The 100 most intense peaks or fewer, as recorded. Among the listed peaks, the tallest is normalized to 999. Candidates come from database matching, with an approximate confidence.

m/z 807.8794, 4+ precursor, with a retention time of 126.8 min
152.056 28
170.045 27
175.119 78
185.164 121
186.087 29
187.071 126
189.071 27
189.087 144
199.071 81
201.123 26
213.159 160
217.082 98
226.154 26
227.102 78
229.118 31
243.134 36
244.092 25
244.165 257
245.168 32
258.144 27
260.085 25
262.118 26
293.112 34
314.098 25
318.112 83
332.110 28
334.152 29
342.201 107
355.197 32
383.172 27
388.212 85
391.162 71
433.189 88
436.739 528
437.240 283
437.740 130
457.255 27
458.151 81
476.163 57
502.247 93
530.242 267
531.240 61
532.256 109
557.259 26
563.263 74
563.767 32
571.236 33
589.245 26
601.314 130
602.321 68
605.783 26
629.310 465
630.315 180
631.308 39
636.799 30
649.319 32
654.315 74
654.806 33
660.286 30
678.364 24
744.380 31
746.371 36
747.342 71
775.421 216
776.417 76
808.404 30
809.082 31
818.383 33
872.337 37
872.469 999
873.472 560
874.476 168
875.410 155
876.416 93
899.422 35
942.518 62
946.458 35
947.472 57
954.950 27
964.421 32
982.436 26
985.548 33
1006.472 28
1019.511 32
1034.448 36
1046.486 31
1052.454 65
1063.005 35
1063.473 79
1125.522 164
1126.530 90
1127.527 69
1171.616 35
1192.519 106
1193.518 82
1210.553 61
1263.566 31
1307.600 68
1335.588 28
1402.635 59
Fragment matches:
  189.087 a2
  199.071 b2-H2O
  217.082 b2
  226.154 y2-H2O
  244.165 y2
  245.168 y2 isotope
  258.144 int SGI
  260.085 int DSG
  314.098 b3-H2O
  318.112 int EMG
  332.110 b3
  355.197 int PEK
  383.172 int PPMG
  388.212 y7^2+
  433.189 int PMGF
  436.739 y8^2+
  437.240 int EIPP
  458.151 b5-H2O
  476.163 b5
  530.242 int PPMGF
  532.256 int PMGFV
  571.236 b6-H2O
  589.245 b6
  629.310 int PPMGFV
  630.315 int PPMGFV isotope
  660.286 b7
  678.364 y6
  746.371 int PEKDLY
  775.421 y7
  776.417 y7 isotope
  872.469 y8
  873.472 y8 isotope
  874.476 y8 2nd isotope
  899.422 b17^2+
  985.548 y9
  1034.448 b11-H2O
  1052.454 b11
  1171.616 y11
Shortlist:
1. DTDSGIASYAAPEKDLYEMGEIPPMGFVPK | 90%
Modified residues: none
Monoisotopic mass: 3227.5043 Da
Error: -4.9 ppm
Matched intensity: 60%
Protein: Crotonyl-CoA reductase (ccrA, Q5LXF6)
Precursor neutral mass: 3227.488 Da
Specificity: one end was not made by the enzyme
Order not shown by the fragments: D1-T2, S4-G5, S8-A11, P12-Y17, E18-M19, G20-E21, M25-V28, P29-K30

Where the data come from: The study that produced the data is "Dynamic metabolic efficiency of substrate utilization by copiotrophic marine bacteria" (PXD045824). The study's record names Alteromonas macleodii and Ruegeria pomeroyi DSS-3. Sample conditions: strain: DSS-3; material: cells; medium: acetate. Protein cleavage by trypsin. MS/MS acquired on Orbitrap Fusion.